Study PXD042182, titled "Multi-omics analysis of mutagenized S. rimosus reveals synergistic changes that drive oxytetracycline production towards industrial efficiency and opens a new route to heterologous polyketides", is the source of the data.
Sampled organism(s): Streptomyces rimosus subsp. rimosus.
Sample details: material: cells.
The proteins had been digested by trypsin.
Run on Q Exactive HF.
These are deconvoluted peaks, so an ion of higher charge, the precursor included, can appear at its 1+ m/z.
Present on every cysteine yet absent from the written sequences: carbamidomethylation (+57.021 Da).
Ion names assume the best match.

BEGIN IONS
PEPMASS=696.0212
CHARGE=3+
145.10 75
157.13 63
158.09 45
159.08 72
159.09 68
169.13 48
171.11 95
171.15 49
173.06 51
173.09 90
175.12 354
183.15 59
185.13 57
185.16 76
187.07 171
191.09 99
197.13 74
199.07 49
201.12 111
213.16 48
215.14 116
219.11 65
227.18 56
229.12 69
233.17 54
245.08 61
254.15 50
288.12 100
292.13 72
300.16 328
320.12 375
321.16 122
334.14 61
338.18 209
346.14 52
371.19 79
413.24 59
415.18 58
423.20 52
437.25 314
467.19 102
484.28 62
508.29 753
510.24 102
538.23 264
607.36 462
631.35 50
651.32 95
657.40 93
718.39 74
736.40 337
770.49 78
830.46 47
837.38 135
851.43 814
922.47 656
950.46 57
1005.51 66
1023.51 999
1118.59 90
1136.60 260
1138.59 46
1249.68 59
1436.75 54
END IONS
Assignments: y1 175.12 | y2 338.18 | y3 437.25 | y4 508.29 | y5 607.36 | y6 736.40 | y7 851.43 | y8 922.47 | y9 1023.51 | y10 1136.60 | y11 1249.68 | b2 173.06 | b3 320.12 | b4 467.19 | b5 538.23 | b6 651.32 | b8 837.38 | b9 950.46 | y1-17 158.09 | y2-17 321.16 | y6-18 718.39 | y9-18 1005.51 | y10-18 1118.59 | a3 292.13 | a5 510.24 | TA-28 internal 145.10 | AI-28 internal 157.13 | GE-28 internal 159.08 | IG internal 171.11 | TA internal 173.09 | AI internal 185.13 | GE internal 187.07 | LT-18 internal 197.13 | EV-28 internal 201.12 | LT internal 215.14 | FA internal 219.11 | LL internal 227.18 | EV internal 229.12 | DE internal 245.08 | TAD internal 288.12 | IGE internal 300.16 | AIGE internal 371.19 | IGEL internal 413.24 | ADEV internal 415.18 | GFFA internal 423.20
Likeliest peptide: DGFFAIGELLTADEVAVYR
Match probability: 99%
Other candidates: none found
Modifications: none | Calculated monoisotopic mass: 2085.0419 Da | Error: -0.0 ppm | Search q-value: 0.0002 | From protein: Ectoine hydroxylase (SRIMR7_31765, A0ABY3Z8V4) | Location: 50-68 | Residues whose order the peaks leave open: D1-G2, G7-E8